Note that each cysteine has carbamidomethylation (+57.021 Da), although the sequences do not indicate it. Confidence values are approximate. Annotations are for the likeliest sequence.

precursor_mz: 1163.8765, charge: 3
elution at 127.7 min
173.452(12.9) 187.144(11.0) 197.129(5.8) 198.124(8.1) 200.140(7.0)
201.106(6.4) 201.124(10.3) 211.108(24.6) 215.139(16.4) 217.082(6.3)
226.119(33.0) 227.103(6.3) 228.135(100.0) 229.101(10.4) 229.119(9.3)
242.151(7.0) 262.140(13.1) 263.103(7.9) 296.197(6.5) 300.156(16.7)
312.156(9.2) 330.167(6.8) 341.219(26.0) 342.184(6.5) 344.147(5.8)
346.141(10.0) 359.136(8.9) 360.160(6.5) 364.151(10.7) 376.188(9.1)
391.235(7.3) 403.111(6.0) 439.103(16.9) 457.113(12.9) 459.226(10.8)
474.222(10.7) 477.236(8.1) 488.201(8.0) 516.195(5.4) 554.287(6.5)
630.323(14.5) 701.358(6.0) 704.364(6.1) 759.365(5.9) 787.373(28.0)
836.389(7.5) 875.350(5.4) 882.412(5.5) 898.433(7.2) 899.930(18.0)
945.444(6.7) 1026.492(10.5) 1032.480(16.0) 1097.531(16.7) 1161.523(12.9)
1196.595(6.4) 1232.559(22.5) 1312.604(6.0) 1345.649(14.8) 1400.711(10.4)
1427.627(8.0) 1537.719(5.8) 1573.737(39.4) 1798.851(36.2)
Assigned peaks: 262.140 [y_2 +DK], 474.222 [y_4 +PD], 630.323 [y_5 +R], 759.365 [y_6 +E], 945.444 [y_7 +W], 1032.480 [y_8 +S], 1161.523 [y_9 +E], 1232.559 [y_10 +A], 1345.649 [y_11 +L], 1573.737 [y_13 +PM], 787.373 [y_13^2], 1798.851 [y_15 +PQ], 899.930 [y_15^2], 228.135 [b_2 +VQ], 341.219 [b_3 +I], 704.364 [b_6 +FDT], 229.101 [y_4-NH3^2], 211.108 [b_2-NH3], 200.140 [a_2], 187.144 [int TL-CO], 197.129 [int TL-H2O], 198.124 [int PQ-CO], 201.124 [int DL-CO], 215.139 [int TL], 217.082 [int DT], 226.119 [int PQ], 229.119 [int DL], 242.151 [int QI], 263.103 [int FD], 312.156 [int DTL-H2O], 330.167 [int DTL], 342.184 [int PML], 344.147 [int DLD], 346.141 [int FDT-H2O], 360.160 [int LMD], 364.151 [int FDT], 376.188 [int IFD], 403.111 [int DDDG], 477.236 [int IFDT]
Proposed peptide: VQIFDTLMDLDDDGIPQPMLAESWERPDDK
Certainty: 0.90
Mods: none
Formula: C152H233N37O53S2
Monoisotopic mass: 3488.6116 Da
Precursor error: -1.1 ppm
Matched intensity: 73%
Backbone bonds with an ion: 14 of 29
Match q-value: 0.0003
Source protein: ABC transporter, substrate-binding protein, family 5 (oppA3, D5RBV3)
Residues: 66-95
Neutral mass: 3488.608 Da

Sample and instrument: Organism(s): Fusobacterium nucleatum subsp. nucleatum ATCC 23726. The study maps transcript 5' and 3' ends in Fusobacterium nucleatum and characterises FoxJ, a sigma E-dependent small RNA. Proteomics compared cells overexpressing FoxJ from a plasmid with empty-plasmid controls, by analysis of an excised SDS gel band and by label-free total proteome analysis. The proteins were cleaved with trypsin. Run on Orbitrap Fusion, fragmented with HCD.